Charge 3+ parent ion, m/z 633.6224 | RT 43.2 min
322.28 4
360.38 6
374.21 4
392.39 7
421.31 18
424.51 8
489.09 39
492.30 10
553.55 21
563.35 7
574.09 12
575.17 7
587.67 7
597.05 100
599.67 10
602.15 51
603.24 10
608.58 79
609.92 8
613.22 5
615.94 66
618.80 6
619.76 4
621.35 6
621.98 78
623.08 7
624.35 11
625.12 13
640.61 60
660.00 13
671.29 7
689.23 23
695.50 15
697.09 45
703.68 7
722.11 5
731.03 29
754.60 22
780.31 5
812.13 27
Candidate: EFDDLSSEEQRAAVM[Oxidation]R - very strong, 99%
Modifications: oxidation on M15
Elemental formula: C77H123N23O31S
Bonds covered: 13 of 15
Observed mass: 1897.845 Da
Stretches of unproven order: E1-F2, M15-R16
Annotated peaks: 322.28: y2; 360.38: y6++; 374.21: b3-H2O; 421.31: y3; 424.51: y7++; 489.09: y8++; 492.30: y4; 553.55: y9++; 563.35: y5; 597.05: y10++; 640.61: y11++; 660.00: b11-H2O++; 689.23: b6-H2O; 695.50: b12-H2O++; 697.09: y12++; 731.03: b13-H2O++; 754.60: y13++; 812.13: y14++

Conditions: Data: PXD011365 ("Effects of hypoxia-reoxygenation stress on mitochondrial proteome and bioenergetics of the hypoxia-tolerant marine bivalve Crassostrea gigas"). The material is from Magallana gigas. Recorded for this sample: material: gill mitochondria. The enzyme used for digestion was trypsin. The experiment used CID for fragmentation. Fragment tolerance: 0.5 m/z.